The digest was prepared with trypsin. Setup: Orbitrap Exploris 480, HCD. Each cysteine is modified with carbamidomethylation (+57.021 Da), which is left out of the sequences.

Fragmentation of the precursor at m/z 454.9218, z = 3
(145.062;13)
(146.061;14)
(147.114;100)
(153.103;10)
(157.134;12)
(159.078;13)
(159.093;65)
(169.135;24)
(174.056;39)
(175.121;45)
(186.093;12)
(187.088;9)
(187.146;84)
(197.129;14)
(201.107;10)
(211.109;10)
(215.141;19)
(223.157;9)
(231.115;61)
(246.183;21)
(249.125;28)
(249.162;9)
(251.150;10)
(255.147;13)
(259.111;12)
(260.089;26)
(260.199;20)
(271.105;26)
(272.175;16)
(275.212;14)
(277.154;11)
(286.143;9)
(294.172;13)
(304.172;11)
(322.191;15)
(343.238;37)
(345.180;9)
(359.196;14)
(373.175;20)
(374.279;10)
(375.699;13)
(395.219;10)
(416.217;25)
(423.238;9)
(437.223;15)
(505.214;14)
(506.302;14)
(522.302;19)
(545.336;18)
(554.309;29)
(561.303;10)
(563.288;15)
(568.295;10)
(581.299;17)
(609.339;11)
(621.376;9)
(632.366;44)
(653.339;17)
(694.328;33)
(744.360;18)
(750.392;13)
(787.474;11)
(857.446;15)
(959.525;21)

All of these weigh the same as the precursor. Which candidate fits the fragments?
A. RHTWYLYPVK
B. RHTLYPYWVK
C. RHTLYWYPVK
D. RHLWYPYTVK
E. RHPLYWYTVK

Answer: A
Matching the b and y ions to the spectrum gives 9 for A, 4 for B, 7 for C, 4 for D and 3 for E.

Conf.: 90%
Marked peaks: 147.114 -> y1, 159.093 -> W immonium, 246.183 -> y2, 294.172 -> b2, 343.238 -> y3, 395.219 -> b3, 506.302 -> y4, 563.288 -> b4-H2O, 581.299 -> b4, 744.360 -> b5, 857.446 -> b6